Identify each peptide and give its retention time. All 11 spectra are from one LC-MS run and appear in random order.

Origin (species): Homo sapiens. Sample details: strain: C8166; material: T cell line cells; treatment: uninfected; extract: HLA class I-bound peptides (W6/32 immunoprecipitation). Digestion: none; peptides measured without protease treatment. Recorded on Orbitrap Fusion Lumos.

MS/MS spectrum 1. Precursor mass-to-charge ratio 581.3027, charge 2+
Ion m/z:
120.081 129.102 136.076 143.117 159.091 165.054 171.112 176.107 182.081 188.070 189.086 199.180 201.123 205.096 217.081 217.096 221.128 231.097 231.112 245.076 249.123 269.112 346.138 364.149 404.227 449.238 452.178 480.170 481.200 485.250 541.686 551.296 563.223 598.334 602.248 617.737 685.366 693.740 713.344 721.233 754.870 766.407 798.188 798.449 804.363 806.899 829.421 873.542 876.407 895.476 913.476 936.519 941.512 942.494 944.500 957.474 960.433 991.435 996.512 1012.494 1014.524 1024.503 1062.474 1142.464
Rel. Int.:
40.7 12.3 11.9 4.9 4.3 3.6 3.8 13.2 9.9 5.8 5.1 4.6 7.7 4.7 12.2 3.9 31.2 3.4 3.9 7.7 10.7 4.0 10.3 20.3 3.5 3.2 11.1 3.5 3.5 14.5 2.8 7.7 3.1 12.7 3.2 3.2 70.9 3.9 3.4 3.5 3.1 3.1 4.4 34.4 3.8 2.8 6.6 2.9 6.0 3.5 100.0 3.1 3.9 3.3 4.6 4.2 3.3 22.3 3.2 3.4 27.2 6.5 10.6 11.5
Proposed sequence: FTDLSLYRF (prob. 99%)
Assignments: immonium F (120.081), immonium Y (136.076), internal TD-CO (189.086), internal LS (201.123), internal TD (217.081), a2+ (221.128), b2-H2O+ (231.112), b2+ (249.123), b3-H2O+ (346.138), b3+ (364.149), y3+ (485.250), y4+ (598.334), y5+ (685.366), y6+ (798.449), y7+ (913.476), b8+ (996.512), y8+ (1014.524)
Retention time: 68.0 min

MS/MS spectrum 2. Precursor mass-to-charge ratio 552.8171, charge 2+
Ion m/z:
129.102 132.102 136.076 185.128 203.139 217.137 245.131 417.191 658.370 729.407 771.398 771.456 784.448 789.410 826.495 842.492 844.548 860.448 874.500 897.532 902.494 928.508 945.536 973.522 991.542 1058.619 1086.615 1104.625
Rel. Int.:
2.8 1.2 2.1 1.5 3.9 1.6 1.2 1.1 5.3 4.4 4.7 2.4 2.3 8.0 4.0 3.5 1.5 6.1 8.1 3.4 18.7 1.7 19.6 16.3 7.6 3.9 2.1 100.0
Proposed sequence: MERLKMLAL (prob. 99%)
Assignments: y1+ (132.102), y2-H2O+ (185.128), y2+ (203.139), b3+ (417.191), b5+ (658.370), b6-H2O+ (771.398), b6+ (789.410), y7+ (844.548), a7+ (874.500), b7+ (902.494), precursor+ (1104.625)
Retention time: 50.5 min

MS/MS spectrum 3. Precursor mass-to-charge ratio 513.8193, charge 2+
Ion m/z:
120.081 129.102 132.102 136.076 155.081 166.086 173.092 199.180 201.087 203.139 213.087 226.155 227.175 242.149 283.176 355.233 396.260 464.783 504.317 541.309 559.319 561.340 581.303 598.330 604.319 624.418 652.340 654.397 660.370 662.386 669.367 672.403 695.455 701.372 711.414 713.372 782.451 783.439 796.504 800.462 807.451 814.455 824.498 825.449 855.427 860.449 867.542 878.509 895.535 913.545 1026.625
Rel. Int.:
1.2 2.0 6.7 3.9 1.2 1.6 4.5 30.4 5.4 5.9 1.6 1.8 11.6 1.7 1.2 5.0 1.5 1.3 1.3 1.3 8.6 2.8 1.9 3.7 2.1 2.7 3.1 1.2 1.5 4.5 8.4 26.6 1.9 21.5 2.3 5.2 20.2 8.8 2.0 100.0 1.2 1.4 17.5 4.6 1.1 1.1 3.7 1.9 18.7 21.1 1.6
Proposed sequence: LLQIRAEAL (prob. 99%)
Assignments: y1+ (132.102), a2+ (199.180), y2+ (203.139), b2+ (227.175), internal LQ (242.149), b3+ (355.233), y5-H2O+ (541.309), y5+ (559.319), b5+ (624.418), y6-H2O+ (654.397), y6+ (672.403), b6+ (695.455), y7-H2O+ (782.451), y7-NH3+ (783.439), a7+ (796.504), y7+ (800.462), b7+ (824.498), a8+ (867.542), b8-NH3+ (878.509), b8+ (895.535), y8+ (913.545), precursor+ (1026.625)
Probably mixed in: AEYTGPKLF [z=2] - y1+ (166.086), b2+ (201.087), y4+ (504.317), y5+ (561.340), y6+ (662.386), y7+ (825.449), b8+ (860.449)
Retention time: 53.3 min

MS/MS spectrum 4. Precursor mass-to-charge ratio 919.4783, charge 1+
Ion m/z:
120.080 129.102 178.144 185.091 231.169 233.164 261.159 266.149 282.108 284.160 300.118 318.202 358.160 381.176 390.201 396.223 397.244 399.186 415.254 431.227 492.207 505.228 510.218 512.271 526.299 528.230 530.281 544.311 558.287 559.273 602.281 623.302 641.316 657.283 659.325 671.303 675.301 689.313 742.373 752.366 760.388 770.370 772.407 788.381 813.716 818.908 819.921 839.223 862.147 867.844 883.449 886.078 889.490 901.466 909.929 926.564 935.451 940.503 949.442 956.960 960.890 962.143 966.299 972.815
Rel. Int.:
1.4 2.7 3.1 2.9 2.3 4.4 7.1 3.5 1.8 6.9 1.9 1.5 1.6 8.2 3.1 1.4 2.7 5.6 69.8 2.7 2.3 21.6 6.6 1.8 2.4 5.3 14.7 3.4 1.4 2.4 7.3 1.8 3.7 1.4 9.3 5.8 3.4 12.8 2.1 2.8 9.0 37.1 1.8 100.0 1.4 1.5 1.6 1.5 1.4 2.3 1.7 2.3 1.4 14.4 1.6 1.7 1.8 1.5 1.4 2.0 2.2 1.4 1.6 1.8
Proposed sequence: FLEDPSVL (prob. 99%)
Assignments: immonium F (120.080), internal PS (185.091), y2+ (231.169), a2+ (233.164), b2+ (261.159), internal PSV-H2O (266.149), internal DPS-H2O (282.108), internal PSV (284.160), internal DPS (300.118), y3+ (318.202), internal LED (358.160), b3+ (390.201), y4-H2O+ (397.244), internal DPSV (399.186), y4+ (415.254), b4+ (505.228), y5-H2O+ (512.271), y5+ (530.281), b5+ (602.281), y6-H2O+ (641.316), y6+ (659.325), b6-H2O+ (671.303), b6+ (689.313), a7+ (760.388), b7-H2O+ (770.370), y7+ (772.407), b7+ (788.381), precursor-H2O+ (901.466)
Retention time: 70.4 min

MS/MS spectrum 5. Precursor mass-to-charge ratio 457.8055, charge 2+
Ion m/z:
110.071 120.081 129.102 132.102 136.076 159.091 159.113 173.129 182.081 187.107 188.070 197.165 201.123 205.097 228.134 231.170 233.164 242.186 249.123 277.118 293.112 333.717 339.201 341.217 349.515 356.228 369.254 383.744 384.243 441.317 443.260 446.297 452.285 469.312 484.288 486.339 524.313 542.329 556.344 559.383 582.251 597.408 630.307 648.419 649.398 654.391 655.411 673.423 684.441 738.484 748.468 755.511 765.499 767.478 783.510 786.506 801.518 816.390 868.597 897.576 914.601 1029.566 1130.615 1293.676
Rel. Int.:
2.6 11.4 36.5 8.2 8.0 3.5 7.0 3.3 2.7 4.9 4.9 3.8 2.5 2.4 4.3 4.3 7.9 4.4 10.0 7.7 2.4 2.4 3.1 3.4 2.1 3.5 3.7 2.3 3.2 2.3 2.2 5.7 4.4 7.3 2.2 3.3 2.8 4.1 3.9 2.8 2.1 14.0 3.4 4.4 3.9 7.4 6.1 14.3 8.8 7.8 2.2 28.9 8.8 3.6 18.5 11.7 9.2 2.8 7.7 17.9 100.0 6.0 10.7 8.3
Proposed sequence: KLNLKSVL (prob. 99%)
Assignments: y1+ (132.102), y2+ (231.170), b2+ (242.186), b6-H2O++ (333.717), b3-NH3+ (339.201), internal LNL (341.217), b3+ (356.228), b7-NH3++ (383.744), a4+ (441.317), internal NLKS (443.260), y4+ (446.297), b4-NH3+ (452.285), b4+ (469.312), y5+ (559.383), b5+ (597.408), y6-H2O+ (655.411), y6+ (673.423), b6+ (684.441), a7+ (755.511), b7-H2O+ (765.499), b7+ (783.510), y7+ (786.506), precursor+ (914.601)
Retention time: 40.5 min

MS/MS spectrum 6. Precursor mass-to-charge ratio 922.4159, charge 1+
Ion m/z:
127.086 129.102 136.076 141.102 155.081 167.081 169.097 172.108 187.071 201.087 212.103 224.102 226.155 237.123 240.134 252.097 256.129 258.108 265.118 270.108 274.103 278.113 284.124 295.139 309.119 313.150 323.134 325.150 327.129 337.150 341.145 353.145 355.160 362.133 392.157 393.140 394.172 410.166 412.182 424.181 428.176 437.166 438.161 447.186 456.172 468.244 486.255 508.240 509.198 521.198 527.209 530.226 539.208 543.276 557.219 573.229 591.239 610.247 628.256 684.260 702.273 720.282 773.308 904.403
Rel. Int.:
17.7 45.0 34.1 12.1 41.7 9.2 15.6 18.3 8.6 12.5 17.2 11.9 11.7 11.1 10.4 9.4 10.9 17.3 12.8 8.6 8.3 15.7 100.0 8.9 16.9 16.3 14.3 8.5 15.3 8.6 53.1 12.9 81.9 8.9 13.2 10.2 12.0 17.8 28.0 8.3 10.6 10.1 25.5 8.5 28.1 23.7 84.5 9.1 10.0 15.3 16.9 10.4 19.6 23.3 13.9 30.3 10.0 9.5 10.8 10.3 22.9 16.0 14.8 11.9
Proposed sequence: YTDGPGEAL (prob. 99%)
Assignments: immonium Y (136.076), internal GPG (212.103), a2+ (237.123), internal GEA (258.108), b2+ (265.118), internal DGP (270.108), internal TDG (274.103), internal PGE (284.124), internal DGPG (327.129), internal GPGE (341.145), internal PGEA (355.160), b4+ (437.166), y5-H2O+ (468.244), y5+ (486.255), y6+ (543.276), b6-H2O+ (573.229), b6+ (591.239), b7-H2O+ (702.273), b7+ (720.282), b8-H2O+ (773.308), precursor-H2O+ (904.403)
Retention time: 42.8 min

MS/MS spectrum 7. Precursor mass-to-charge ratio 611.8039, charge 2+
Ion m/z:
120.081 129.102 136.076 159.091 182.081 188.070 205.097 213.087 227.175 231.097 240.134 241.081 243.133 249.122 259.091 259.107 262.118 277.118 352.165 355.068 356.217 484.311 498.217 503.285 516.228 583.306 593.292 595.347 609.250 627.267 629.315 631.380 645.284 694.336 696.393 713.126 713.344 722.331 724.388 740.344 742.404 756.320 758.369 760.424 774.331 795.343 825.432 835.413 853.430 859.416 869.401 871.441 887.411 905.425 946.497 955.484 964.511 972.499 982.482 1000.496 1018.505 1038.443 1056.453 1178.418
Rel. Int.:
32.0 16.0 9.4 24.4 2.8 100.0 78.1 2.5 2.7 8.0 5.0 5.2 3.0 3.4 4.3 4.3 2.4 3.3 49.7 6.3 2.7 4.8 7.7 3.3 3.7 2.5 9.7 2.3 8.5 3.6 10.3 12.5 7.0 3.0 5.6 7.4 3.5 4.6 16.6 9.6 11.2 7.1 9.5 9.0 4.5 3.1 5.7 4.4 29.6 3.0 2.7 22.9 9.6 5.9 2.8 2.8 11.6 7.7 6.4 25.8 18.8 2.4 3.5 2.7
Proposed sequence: EEEKILEFW (prob. 99%)
Assignments: immonium F (120.081), immonium W (159.091), y1+ (205.097), internal IL (227.175), a2+ (231.097), b2-H2O+ (241.081), internal LE (243.133), internal EF-CO (249.122), b2+ (259.091), internal EF-H2O (259.107), internal EF (277.118), y2+ (352.165), internal ILE (356.217), internal EKIL (484.311), b4-H2O+ (498.217), internal ILEF (503.285), b4+ (516.228), b5+ (629.315), b6-H2O+ (724.388), b6+ (742.404), b7-H2O+ (853.430), b7+ (871.441), y7-H2O+ (946.497), y7+ (964.511), b8-H2O+ (1000.496), b8+ (1018.505)
Retention time: 74.3 min

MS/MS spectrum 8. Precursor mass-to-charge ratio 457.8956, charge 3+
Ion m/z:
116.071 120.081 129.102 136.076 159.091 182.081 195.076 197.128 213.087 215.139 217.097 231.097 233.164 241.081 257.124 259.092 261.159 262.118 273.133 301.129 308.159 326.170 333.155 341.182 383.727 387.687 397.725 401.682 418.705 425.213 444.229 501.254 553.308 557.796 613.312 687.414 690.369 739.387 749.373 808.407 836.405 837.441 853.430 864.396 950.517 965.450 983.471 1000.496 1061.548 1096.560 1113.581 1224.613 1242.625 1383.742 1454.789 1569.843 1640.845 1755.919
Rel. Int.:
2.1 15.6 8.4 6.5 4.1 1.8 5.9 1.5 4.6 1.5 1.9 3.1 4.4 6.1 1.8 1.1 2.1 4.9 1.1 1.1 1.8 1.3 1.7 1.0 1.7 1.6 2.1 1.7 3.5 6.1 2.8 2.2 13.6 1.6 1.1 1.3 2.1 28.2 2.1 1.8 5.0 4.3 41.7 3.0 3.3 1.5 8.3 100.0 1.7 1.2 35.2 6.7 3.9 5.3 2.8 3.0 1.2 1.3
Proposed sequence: EEIFNWKRSY (prob. 99%)
Assignments: immonium F (120.081), immonium Y (136.076), immonium W (159.091), y1+ (182.081), a2+ (231.097), internal IF-CO (233.164), b2-H2O+ (241.081), b2+ (259.092), internal IF (261.159), internal FN (262.118), internal NW-CO (273.133), internal NW (301.129), y6-NH3++ (418.705), y3+ (425.213), y4+ (553.308), y5+ (739.387), y6-NH3+ (836.405), y6+ (853.430), y7-NH3+ (983.471), y7+ (1000.496), y8-NH3+ (1096.560), y8+ (1113.581), y9-H2O+ (1224.613), y9+ (1242.625)
Retention time: 46.7 min

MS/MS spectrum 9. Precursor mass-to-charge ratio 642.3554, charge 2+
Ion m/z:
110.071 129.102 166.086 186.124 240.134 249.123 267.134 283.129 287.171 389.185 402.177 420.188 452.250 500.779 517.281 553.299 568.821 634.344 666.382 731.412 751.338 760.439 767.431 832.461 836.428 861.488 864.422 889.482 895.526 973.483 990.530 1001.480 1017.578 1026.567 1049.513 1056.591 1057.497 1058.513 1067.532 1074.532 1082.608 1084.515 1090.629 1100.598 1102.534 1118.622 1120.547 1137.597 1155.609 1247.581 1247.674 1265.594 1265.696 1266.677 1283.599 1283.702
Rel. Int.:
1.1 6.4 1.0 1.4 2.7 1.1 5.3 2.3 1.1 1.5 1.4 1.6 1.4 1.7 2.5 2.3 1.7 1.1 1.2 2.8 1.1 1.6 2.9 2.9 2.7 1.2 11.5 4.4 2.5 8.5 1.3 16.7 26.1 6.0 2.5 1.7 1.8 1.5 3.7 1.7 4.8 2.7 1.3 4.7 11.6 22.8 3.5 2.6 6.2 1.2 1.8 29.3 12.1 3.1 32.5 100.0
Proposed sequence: KEMKTITGKTF (prob. 99%)
Assignments: y1+ (166.086), b2-H2O+ (240.134), y2-H2O+ (249.123), y2+ (267.134), internal TGK (287.171), b3+ (389.185), y4+ (452.250), b9-NH3++ (500.779), b4+ (517.281), y5+ (553.299), y6+ (666.382), b6+ (731.412), y7+ (767.431), b7+ (832.461), a8+ (861.488), b8+ (889.482), y8+ (895.526), b9+ (1017.578), y9+ (1026.567), a10+ (1090.629), b10+ (1118.622), y10-H2O+ (1137.597), y10+ (1155.609), precursor+ (1283.702)
Probably mixed in: SEYRQSLHTY [z=2] - y2+ (283.129), y3+ (420.188), b6+ (751.338), b7+ (864.422), b8+ (1001.480), y8+ (1067.532), b9+ (1102.534)
Retention time: 27.0 min

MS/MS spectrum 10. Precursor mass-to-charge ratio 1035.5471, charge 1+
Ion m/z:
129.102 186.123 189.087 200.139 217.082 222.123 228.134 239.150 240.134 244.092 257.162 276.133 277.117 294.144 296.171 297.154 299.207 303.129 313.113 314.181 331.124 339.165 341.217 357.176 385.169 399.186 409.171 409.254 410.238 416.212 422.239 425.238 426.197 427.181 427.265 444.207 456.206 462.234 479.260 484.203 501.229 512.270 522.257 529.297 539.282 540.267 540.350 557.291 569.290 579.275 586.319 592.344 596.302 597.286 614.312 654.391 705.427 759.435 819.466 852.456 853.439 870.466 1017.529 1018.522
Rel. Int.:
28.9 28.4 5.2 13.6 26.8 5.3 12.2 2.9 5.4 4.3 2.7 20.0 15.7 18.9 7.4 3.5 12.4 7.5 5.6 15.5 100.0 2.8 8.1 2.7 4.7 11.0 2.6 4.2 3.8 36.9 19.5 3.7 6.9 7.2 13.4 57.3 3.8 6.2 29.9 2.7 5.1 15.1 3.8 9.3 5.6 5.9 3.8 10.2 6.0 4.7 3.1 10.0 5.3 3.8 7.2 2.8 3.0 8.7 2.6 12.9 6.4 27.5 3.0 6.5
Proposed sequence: SENLLGKQF (prob. 99%)
Assignments: internal GK (186.123), a2+ (189.087), internal NL-CO (200.139), b2+ (217.082), internal NL (228.134), internal EN (244.092), internal KQ (257.162), y2-H2O+ (276.133), y2+ (294.144), internal LGK (299.207), a3+ (303.129), internal GKQ (314.181), b3+ (331.124), internal ENL-H2O (339.165), internal NLL (341.217), internal ENL (357.176), a4+ (416.212), y3+ (422.239), b4-H2O+ (426.197), b4-NH3+ (427.181), internal LGKQ (427.265), b4+ (444.207), y4-NH3+ (462.234), y4+ (479.260), a5+ (529.297), b5-H2O+ (539.282), b5-NH3+ (540.267), b5+ (557.291), a6+ (586.319), y5+ (592.344), b6-H2O+ (596.302), b6-NH3+ (597.286), b6+ (614.312), y6+ (705.427), y7+ (819.466), b8-H2O+ (852.456), b8-NH3+ (853.439), b8+ (870.466), precursor-H2O+ (1017.529), precursor-NH3+ (1018.522)
Retention time: 46.2 min

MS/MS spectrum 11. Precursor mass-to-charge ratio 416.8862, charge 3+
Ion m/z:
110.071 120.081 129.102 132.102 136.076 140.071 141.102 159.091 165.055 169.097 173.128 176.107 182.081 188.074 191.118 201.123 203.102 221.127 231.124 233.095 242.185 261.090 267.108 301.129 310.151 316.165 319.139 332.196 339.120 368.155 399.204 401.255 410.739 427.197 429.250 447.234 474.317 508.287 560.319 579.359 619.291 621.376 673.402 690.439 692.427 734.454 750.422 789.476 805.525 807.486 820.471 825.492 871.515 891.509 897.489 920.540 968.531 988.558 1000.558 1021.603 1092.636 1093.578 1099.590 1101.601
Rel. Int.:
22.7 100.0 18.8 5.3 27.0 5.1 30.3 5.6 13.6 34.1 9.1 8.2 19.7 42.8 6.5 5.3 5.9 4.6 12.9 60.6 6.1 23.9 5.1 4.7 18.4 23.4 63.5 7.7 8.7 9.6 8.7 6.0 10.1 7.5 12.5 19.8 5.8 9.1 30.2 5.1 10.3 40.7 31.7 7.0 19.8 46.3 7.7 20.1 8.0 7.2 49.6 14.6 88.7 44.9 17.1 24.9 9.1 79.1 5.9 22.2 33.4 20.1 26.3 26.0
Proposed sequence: MEPAFIIKHY (prob. 99%)
Assignments: immonium H (110.071), immonium F (120.081), immonium Y (136.076), internal PA-CO (141.102), internal PA (169.097), y1+ (182.081), a2+ (233.095), internal IK (242.185), b2+ (261.090), y2-H2O+ (301.129), internal PAF (316.165), y2+ (319.139), internal AFI (332.196), y6++ (410.739), internal PAFI (429.250), y3+ (447.234), y4+ (560.319), y5+ (673.402), y6+ (820.471), y7+ (891.509), y8+ (988.558), y9-H2O+ (1099.590)
Retention time: 46.9 min